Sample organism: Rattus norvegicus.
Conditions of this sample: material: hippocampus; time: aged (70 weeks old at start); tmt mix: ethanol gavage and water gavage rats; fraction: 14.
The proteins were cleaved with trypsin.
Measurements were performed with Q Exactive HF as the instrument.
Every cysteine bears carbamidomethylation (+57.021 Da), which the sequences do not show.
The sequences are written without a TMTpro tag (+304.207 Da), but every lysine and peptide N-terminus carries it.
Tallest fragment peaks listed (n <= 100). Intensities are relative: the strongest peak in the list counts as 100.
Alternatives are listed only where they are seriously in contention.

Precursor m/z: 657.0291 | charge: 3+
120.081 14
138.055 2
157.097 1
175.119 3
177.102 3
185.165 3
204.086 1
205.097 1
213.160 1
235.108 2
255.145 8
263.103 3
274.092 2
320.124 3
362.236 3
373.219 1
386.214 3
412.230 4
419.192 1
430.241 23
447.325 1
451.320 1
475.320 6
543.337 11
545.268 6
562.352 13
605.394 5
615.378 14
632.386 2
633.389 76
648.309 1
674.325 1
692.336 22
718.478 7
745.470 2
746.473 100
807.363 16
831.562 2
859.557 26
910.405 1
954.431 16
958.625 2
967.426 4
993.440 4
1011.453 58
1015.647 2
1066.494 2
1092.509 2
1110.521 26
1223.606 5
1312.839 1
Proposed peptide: GISALIVGFDFDGTPR
P(correct): 99%
Other possibilities: nothing close
Modifications: only the fixed ones; Matched intensity: 93%; Bond coverage: 14 of 15; Precursor neutral mass: 1968.065 Da
Annotated peaks:
175.119  y1
373.219  y3
430.241  y4
545.268  y5
692.336  y6
807.363  y7
954.431  y8
1011.453  y9
1110.521  y10
1223.606  y11
362.236  b1
475.320  b2
562.352  b3
633.389  b4
746.473  b5
859.557  b6
958.625  b7
1015.647  b8
255.145  y2-NH3
412.230  y4-H2O
674.325  y6-H2O
993.440  y9-H2O
1092.509  y10-H2O
615.378  b4-H2O
447.325  a2
605.394  a4
718.478  a5
831.562  a6
157.097  internal VG
177.102  internal GF-CO
185.165  internal IV-CO
205.097  internal GF
213.160  internal IV
235.108  internal FD-CO
263.103  internal FD
320.124  internal GFD
419.192  internal VGFD
120.081  Imm-F